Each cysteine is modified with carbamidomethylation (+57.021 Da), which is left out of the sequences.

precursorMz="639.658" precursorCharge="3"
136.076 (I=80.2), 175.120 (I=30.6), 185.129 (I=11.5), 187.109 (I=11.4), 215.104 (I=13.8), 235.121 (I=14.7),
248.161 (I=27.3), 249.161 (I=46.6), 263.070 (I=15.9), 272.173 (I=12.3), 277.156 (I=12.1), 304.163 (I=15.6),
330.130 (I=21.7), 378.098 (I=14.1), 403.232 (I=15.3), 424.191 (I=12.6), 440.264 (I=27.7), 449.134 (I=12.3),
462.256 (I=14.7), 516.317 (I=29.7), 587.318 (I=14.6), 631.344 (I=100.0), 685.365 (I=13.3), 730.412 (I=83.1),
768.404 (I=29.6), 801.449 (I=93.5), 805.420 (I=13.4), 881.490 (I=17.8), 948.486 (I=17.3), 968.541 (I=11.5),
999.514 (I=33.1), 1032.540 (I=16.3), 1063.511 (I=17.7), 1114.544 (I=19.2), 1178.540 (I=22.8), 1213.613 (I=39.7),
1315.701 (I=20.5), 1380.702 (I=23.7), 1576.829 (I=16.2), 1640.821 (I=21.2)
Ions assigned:
- 248.161: y2
- 462.256: y4
- 1032.540: y9
- 1380.702: y12
- 1640.821: y14
- 277.156: b2
- 424.191: b3
- 968.541: y9-CH4SO
- 1576.829: y14-CH4SO
- 249.161: a2
- 136.076: imm Y
Assignment: YLM[+15.9949]LPHNPNM[+15.9949]VIVDTK
ID confidence: fairly confident, 90%
Alternative assignments: none
Mods: oxidation on M3 and oxidation on M10
Molecular formula: C85H137N21O25S2
Theoretical neutral mass: 1915.9536 Da
Intensity explained: 27%
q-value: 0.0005
Measured neutral mass: 1915.952 Da
Residues the ladder does not order: Y1-L2, P5-N7, P8-I12, V13-D14, T15-K16

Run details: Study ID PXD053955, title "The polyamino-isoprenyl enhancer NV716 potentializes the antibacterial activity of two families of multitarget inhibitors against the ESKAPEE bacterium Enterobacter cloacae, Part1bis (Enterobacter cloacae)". This sample is of Enterobacter cloacae origin. Sample conditions: strain: ATCC 23355; material: cell lysate; extract: streptavidin enrichment of click-labelled proteins. Proteolytic enzyme: trypsin. Data were collected on Q Exactive Plus. These are deconvoluted peaks, so an ion of higher charge, the precursor included, can appear at its 1+ m/z.